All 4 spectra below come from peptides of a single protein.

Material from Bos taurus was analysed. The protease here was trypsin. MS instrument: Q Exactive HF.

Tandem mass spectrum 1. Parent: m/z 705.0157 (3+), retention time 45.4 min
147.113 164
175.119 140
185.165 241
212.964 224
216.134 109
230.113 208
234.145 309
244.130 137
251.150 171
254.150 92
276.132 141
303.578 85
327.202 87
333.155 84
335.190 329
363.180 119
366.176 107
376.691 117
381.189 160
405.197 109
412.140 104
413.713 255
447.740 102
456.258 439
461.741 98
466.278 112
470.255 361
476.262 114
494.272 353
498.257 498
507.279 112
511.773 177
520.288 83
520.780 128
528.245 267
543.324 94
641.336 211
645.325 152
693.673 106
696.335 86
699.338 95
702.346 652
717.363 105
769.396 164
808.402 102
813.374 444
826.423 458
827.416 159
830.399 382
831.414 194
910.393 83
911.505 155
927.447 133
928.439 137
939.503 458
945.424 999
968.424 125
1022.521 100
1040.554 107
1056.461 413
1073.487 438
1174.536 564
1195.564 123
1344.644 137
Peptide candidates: {"KDHIFQGLTQDQGFYTSK": "99%"}
Fragment matches:
  945.42 y8
  702.35 y6
  1174.54 y10
  498.26 y4
  939.50 b8
  826.42 b7
  813.37 y7-NH3
  1073.49 y9
  1056.46 y9-NH3
  830.40 y7
  470.26 b8(2+)
  494.27 b4
  335.19 y3
  234.15 y2
  528.25 y9-H2O(2+)
  413.71 b7(2+)
  641.34 b5
  230.11 internal TQ
  511.77 b9-H2O(2+)
  251.15 internal HI
  147.11 y1
  769.40 b6
  381.19 b3
  911.51 a8
  645.33 y5
  276.13 internal FQ
  1344.64 y12
  244.13 b2
  520.78 b9(2+)
  363.18 b3-H2O
  376.69 b6-NH3(2+)
  476.26 b4-H2O
  466.28 a4
  405.20 b7-NH3(2+)
  216.13 a2
  366.18 internal DHI
  1040.55 b9
  808.40 b14(2+)
  461.74 b8-NH3(2+)
  699.34 p-NH3(3+)
  333.16 internal FQG

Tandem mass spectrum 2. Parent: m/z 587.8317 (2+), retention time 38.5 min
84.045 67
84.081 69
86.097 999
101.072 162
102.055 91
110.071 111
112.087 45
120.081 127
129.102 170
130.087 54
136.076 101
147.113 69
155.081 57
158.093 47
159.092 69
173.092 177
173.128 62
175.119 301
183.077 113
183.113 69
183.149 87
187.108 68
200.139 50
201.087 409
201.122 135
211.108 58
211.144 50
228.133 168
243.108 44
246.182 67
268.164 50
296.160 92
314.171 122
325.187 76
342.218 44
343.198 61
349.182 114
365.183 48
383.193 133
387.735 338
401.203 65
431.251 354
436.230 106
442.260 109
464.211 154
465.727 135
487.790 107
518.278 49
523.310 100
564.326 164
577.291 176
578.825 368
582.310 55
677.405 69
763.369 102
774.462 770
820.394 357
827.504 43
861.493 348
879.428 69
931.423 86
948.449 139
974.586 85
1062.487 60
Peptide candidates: {"EALSPIKFNR": "99%"}
Fragment matches:
  86.10 L/I immonium
  774.46 y6
  201.09 b2
  578.83 p-H2O(2+)
  431.25 y7(2+)
  861.49 y7
  387.74 y6(2+)
  175.12 y1
  173.09 a2
  564.33 y4
  201.12 internal LS
  383.19 b4-H2O
  120.08 F immonium
  314.17 b3
  183.08 b2-H2O
  487.79 y8(2+)
  436.23 y3
  523.31 y9(2+)
  296.16 b3-H2O
  102.06 a1
  183.15 internal PI-CO
  974.59 y8
  183.11 internal LS-H2O
  84.08 K-NH3 immonium
  677.41 y5
  84.05 E-H2O immonium
  401.20 b4
  173.13 internal LS-CO
  211.14 internal PI
  158.09 y1-NH3
  112.09 R-NH3 immonium
Probably co-isolated: INQGWLDSSR, charge 2, m/z 588.29; its peaks: b2 228.13, y3 349.18, y4 464.21, y5 577.29, y6 763.37, y7 820.39, y8 948.45

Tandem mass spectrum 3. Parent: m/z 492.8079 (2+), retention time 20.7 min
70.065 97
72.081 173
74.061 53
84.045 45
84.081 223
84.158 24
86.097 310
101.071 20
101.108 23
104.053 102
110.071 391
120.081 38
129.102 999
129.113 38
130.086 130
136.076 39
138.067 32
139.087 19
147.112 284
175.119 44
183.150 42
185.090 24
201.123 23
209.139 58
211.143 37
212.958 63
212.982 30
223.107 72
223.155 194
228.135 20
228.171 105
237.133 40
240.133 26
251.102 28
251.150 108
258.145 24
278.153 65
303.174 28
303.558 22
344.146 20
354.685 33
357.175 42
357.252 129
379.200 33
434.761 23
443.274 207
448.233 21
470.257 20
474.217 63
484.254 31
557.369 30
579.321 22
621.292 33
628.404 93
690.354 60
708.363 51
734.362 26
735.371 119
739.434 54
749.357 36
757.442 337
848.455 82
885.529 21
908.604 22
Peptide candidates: {"VKEALSPIK": "99%"}
Fragment matches:
  129.10 y1-H2O
  757.44 y7
  86.10 L/I immonium
  147.11 y1
  84.08 K-NH3 immonium
  443.27 y8(2+)
  72.08 V immonium
  130.09 y1-NH3
  357.25 y3
  228.17 b2
  70.07 P immonium
  628.40 y6
  739.43 y7-H2O
  84.05 E-H2O immonium
  211.14 b2-NH3
  557.37 y5
  101.11 K immonium
  434.76 y8-NH3(2+)
  885.53 y8

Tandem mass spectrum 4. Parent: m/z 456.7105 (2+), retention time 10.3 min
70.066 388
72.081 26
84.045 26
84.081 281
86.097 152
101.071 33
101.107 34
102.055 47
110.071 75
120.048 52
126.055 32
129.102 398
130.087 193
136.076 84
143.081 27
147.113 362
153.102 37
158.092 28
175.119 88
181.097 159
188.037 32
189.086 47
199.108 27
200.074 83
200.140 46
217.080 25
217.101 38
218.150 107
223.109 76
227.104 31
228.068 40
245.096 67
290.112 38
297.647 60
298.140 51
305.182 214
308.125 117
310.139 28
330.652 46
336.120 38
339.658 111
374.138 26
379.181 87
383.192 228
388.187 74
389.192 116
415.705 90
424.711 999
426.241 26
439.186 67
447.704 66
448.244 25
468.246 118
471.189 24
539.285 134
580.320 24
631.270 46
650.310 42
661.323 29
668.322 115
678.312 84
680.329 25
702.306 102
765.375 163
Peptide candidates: {"M(ox)PEAYSAK": "99%"}
Fragment matches:
  424.71 p-CH4SO(2+)
  129.10 y1-H2O
  70.07 P immonium
  147.11 y1
  84.08 K-NH3 immonium
  383.19 y7(2+)
  305.18 y3
  130.09 y1-NH3
  765.38 y7
  181.10 b2-CH4SO
  539.29 y5
  468.25 y4
  668.32 y6
  218.15 y2
  702.31 b7-CH4SO
  136.08 Y immonium
  245.10 b2
  447.70 p-H2O(2+)
  120.05 a1
  298.14 internal PEA
  102.06 E immonium
  631.27 b6-CH4SO
  200.14 y2-H2O
  650.31 y6-H2O
  217.10 a2
  101.11 K immonium
  310.14 b3-CH4SO
  374.14 b3
  84.05 E-H2O immonium

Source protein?
Dihydropyrimidine dehydrogenase [NADP(+)] (DPYD, Q28007).

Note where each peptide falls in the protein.
MPEAYSAK (182-189), KDHIFQGLTQDQGFYTSK (290-307), VKEALSPIK (447-455), EALSPIKFNR (449-458).

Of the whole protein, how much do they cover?
The coverage comes to 38 of 1025 residues, or 4%.